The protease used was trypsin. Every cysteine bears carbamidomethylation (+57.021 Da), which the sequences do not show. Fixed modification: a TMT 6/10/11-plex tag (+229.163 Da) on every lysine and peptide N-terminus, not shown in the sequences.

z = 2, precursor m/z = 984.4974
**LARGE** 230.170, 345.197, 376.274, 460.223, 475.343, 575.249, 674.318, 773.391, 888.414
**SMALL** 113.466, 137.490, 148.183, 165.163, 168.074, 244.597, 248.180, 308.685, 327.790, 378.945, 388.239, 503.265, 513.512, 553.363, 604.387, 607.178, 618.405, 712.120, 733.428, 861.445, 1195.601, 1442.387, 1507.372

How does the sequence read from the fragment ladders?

For precursor m/z 984.4974 and charge 2+: neutral mass 1966.980 Da.

y ladder as read from the C-terminus, with water plus a proton (19.018) as the base:
y1 376.274: +357.256 = K(+229.16)
y2 475.343: +99.069 = V
y3 604.387: +129.044 = E
y4 733.428: +129.041 = E
y 1195.601: +462.173 = an unassigned stretch
Step from the final y ion to the whole peptide (MH+): 772.39 = an unassigned stretch

b series, read from the N-terminus, starting from a proton (1.007):
b1 345.197: +344.190 = D with the terminal +229.16
b2 460.223: +115.026 = D
b3 575.249: +115.026 = D
b4 674.318: +99.069 = V
b5 773.391: +99.073 = V
b6 888.414: +115.023 = D

Across the two ladders, b 888.414 to the complement of y 733.428: 347.15 = an unassigned stretch

Together the steps give DDDVVD{347.15}EEVK, with each open stretch written as its mass.

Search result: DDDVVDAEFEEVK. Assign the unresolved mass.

347.15: AEF, 347.148 by calculation
Calculated mass 1966.978 Da; observed 1966.980 Da.

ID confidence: 0.99
Assignments:
376.274 y(1)
475.343 y(2)
604.387 y(3)
733.428 y(4)
1195.601 y(8)
345.197 b(1)
460.223 b(2)
575.249 b(3)
674.318 b(4)
773.391 b(5)
888.414 b(6)
230.170 cleaved tag